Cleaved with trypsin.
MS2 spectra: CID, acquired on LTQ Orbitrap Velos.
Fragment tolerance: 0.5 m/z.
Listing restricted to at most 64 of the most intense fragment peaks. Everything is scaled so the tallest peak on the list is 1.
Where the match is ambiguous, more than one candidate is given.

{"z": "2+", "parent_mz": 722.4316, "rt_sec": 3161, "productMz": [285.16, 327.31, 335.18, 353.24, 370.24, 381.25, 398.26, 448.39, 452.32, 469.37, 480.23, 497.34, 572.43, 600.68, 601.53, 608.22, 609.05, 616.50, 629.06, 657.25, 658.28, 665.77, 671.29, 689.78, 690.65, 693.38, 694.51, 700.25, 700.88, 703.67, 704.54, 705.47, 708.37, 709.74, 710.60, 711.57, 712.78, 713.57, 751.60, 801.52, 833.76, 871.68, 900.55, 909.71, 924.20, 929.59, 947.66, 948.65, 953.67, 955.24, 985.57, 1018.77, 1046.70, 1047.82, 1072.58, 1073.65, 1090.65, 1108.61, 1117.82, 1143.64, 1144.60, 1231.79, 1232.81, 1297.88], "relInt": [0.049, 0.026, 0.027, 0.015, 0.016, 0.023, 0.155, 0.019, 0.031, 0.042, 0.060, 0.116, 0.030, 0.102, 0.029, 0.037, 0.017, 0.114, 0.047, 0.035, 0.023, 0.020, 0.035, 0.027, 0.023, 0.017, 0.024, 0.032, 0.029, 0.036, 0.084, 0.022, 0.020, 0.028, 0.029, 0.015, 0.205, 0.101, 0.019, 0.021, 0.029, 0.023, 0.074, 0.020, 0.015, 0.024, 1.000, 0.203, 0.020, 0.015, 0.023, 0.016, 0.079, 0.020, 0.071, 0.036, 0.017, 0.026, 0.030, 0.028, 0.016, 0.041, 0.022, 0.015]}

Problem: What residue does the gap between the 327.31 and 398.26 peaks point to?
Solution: Gap: 70.95 | Match: alanine (A) | Residue mass: 71.04

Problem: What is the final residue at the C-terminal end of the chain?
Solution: K (lysine).

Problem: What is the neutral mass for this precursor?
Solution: The calculation (m/z − 1.00728) × 2 returns 1442.849 Da.

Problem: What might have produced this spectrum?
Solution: LVNAVPVFIDTKK, 0.99

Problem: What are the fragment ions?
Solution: 947.66 is y8, 1046.70 is y9, 1117.82 is y10, 1231.79 is y11, 616.50 is y11^2, 327.31 is b3, 398.26 is b4, 497.34 is b5, 953.67 is b9, 1297.88 is b12, 929.59 is y8-H2O, 381.25 is b4-NH3, 469.37 is a5, 948.65 is y8 13C, 1047.82 is y9 13C, 1232.81 is y11 13C

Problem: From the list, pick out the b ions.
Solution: b3, b4, b5, b9 and b12.

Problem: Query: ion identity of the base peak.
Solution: m/z: 947.66 | Ion: y8 | Description: the last 8 residues (PVFIDTKK), charge 1+

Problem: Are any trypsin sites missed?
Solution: 1 (after K12).